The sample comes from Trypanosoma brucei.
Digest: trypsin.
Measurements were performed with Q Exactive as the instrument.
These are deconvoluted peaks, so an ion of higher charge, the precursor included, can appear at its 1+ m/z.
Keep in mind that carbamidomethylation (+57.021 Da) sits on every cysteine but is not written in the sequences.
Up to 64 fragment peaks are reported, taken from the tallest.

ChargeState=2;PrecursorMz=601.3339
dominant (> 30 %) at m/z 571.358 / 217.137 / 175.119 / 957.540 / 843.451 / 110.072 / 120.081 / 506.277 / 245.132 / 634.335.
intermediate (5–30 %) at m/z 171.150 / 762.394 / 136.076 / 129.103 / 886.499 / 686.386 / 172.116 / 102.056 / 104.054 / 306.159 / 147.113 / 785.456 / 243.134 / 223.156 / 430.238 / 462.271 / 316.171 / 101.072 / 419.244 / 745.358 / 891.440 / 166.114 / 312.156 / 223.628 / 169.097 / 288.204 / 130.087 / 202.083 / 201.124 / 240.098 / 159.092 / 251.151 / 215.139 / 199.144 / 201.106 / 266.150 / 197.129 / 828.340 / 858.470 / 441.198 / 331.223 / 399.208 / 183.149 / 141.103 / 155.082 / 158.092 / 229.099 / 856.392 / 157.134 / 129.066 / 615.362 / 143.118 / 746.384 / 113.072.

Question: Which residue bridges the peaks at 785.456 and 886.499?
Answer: Spacing 101.043 -> threonine (T), residue mass 101.048.

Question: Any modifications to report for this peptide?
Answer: No, nothing to report.

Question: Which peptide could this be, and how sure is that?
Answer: {"MLATVDPLSVR": "99%"}

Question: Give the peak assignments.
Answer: Imm-M = 104.05; y1-17 = 158.09; y1 = 175.12; a2 = 217.14; b2 = 245.13; internal VDP = 312.16; b3 = 316.17; b4-18 = 399.21; y5 = 571.36; y6 = 686.39; y7 = 785.46; y8 = 886.50; y9 = 957.54